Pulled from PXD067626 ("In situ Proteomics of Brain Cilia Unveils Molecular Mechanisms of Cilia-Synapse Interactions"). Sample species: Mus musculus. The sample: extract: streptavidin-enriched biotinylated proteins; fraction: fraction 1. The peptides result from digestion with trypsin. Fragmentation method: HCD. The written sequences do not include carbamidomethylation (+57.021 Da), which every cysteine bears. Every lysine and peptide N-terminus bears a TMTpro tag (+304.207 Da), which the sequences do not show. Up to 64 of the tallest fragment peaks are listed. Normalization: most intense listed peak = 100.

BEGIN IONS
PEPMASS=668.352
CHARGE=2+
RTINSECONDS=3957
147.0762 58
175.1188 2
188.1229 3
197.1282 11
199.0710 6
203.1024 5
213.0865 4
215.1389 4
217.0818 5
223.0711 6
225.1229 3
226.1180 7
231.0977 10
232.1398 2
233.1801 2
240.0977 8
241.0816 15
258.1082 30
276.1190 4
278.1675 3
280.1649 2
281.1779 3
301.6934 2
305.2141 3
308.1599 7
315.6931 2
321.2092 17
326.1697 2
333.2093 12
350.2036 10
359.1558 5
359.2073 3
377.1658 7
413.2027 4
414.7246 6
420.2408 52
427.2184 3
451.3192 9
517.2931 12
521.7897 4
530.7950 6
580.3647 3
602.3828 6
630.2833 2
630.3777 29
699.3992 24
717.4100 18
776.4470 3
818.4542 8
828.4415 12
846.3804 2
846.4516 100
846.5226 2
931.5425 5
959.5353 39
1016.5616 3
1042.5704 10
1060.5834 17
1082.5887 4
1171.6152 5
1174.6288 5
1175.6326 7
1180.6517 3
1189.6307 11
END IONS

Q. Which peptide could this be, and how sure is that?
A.
* DPLSEITEQ (0.99)

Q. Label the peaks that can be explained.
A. 147.08 y1 +Q, 276.12 y2 +E, 377.17 y3 +T, 420.24 b1 +D, 517.29 b2 +P, 630.38 b3 +L, 717.41 b4 +S, 846.45 b5 +E, 959.54 b6 +I, 1060.58 b7 +T, 1189.63 b8 +E, 258.11 y2-18, 359.16 y3-18, 699.40 b4-18, 828.44 b5-18, 1042.57 b7-18, 1171.62 b8-18, 602.38 a3, 818.45 a5, 931.54 a6, 197.13 internal IT-18, 199.07 internal SE-18, 203.10 internal TE-28, 213.09 internal TE-18, 215.14 internal IT, 217.08 internal SE, 231.10 internal TE, 427.22 internal PLSE, 305.21 whole tag

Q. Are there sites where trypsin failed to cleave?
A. Count: 0.

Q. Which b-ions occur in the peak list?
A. b1, b2, b3, b4, b5, b6, b7 and b8.

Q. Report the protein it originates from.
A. Phosphatidylinositol 4,5-bisphosphate 3-kinase catalytic subunit alpha isoform (Pik3ca, P42337), residues 538 to 546.

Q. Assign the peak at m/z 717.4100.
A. Peak at m/z 717.4100, assigned b4: the first 4 residues (DPLS), charge 1+.